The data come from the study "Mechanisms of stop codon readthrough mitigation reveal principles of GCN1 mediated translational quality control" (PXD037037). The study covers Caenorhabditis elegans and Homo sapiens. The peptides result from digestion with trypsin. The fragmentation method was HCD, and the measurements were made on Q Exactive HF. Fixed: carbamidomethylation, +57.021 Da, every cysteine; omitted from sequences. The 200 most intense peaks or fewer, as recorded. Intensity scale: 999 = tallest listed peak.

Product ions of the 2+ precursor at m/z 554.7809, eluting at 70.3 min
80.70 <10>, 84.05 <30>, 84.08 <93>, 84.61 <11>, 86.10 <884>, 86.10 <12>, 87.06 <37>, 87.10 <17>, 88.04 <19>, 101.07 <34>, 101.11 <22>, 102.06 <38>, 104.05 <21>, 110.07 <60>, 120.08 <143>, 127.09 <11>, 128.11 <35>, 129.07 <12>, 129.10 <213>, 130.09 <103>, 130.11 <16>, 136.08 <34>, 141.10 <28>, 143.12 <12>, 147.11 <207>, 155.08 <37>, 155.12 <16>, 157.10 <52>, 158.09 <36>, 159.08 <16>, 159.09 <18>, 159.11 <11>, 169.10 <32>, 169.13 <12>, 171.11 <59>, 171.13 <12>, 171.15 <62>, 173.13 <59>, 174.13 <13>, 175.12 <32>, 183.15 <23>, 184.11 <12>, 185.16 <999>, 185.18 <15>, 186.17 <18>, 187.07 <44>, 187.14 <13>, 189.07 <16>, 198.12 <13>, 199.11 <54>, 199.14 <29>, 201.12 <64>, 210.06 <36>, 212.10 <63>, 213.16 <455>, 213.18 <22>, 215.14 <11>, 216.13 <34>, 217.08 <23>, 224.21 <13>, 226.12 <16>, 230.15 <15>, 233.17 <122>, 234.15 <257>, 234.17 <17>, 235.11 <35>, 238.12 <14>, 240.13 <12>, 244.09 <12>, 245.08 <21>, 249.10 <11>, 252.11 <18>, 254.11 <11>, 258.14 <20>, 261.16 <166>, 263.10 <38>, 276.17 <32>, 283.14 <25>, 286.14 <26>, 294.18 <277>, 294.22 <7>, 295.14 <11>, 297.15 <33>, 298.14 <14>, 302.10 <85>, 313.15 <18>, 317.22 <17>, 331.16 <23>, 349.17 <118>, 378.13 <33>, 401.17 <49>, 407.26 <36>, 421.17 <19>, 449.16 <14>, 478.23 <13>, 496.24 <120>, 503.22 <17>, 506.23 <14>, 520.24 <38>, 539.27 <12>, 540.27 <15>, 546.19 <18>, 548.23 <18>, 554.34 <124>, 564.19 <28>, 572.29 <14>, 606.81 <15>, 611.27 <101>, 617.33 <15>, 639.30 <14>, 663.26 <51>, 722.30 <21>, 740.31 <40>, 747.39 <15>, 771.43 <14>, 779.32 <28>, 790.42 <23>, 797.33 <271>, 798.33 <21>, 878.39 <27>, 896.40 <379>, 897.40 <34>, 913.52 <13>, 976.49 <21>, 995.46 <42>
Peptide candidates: {"IVVGEDFDSK": "near certain"}
Modifications: none; Elemental formula: C49H77N11O18; Calculated mass: 1107.5448 Da; Matched intensity: 68%; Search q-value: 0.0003; Protein: CSD domain-containing protein (cey-3, P91398); Protein positions: 160-169; Order not fixed by the main ion series: I1-V2
Peak assignments:
147.11	y1+
234.15	y2+
349.17	y3+
496.24	y4+
611.27	y5+
740.31	y6+
797.33	y7+
896.40	y8+
213.16	b2+
129.10	y1-H2O+
130.09	y1-NH3+
216.13	y2-H2O+
331.16	y3-H2O+
478.23	y4-H2O+
722.30	y6-H2O+
779.32	y7-H2O+
878.39	y8-H2O+
294.22	b3-H2O+
185.16	a2+
157.10	internal VG
159.08	internal GE-CO
171.15	internal VV-CO
187.07	internal GE
199.14	internal VV
217.08	internal ED-CO
235.11	internal DF-CO
245.08	internal ED
263.10	internal DF
286.14	internal VGE
302.10	internal GED
378.13	internal DFD
401.17	internal VGED
449.16	internal GEDF
84.05	imm E-H2O
84.08	imm K-NH3
86.10	imm L/I
88.04	imm D
101.11	imm K
102.06	imm E
120.08	imm F
87.10	imm L/I isotope
130.11	y1-H2O+ isotope
186.17	a2+ isotope
798.33	y7+ isotope